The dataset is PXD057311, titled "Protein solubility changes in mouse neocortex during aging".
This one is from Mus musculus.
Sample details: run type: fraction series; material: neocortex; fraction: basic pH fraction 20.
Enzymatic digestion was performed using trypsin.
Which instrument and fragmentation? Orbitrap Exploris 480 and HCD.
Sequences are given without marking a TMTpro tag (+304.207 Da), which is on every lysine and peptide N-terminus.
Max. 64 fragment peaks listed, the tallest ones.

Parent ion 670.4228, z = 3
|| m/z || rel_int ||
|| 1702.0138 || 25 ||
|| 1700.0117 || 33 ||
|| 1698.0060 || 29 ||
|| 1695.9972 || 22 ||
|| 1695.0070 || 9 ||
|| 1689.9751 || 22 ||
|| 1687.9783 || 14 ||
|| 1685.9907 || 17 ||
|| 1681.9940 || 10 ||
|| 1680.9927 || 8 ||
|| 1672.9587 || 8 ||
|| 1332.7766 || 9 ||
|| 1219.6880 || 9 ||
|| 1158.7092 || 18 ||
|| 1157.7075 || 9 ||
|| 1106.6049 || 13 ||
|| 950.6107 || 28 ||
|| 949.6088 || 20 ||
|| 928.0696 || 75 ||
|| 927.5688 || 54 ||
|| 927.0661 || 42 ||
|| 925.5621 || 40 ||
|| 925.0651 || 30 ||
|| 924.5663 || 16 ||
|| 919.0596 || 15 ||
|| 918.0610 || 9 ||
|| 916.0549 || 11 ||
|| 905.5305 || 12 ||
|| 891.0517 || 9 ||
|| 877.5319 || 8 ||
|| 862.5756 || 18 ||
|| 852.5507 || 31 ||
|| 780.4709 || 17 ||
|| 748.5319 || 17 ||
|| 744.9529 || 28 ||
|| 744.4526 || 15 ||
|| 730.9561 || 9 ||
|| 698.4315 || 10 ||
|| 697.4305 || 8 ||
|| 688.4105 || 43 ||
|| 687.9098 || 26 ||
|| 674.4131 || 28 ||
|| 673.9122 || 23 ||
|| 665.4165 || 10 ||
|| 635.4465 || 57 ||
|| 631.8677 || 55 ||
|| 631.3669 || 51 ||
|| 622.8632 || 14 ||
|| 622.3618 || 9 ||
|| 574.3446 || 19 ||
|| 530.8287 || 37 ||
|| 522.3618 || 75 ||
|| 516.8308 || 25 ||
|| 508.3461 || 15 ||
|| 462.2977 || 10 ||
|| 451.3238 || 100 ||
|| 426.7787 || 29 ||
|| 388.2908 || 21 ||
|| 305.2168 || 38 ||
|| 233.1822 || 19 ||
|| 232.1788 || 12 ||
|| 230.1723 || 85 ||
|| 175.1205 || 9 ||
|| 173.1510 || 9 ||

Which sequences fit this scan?
KDAHSNLLAK
Probability correct: 99%

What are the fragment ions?
ion	m/z
cleaved tag	305.2168
b2^2+	426.7787
y1	451.3238
b3^2+	462.2977
y2	522.3618
b4^2+	530.8287
b5^2+	574.3446
b6-18^2+	622.3618
b6-18^2+ M+1	622.8632
b6^2+	631.3669
b6^2+ M+1	631.8677
y3	635.4465
b7^2+	687.9098
b7^2+ M+1	688.4105
b8^2+	744.4526
y4	748.5319
b2	852.5507
y5	862.5756
y6	949.6088
y8	1157.7075

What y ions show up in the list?
y1, y2, y3, y4, y5, y6 and y8.

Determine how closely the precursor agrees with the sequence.
The calculated value is m/z 670.4156, and the resulting error is +10.7 ppm.

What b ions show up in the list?
b2, b3, b4, b5, b6, b7 and b8.

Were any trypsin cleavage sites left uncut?
Missed cleavage count: 1; located after K1.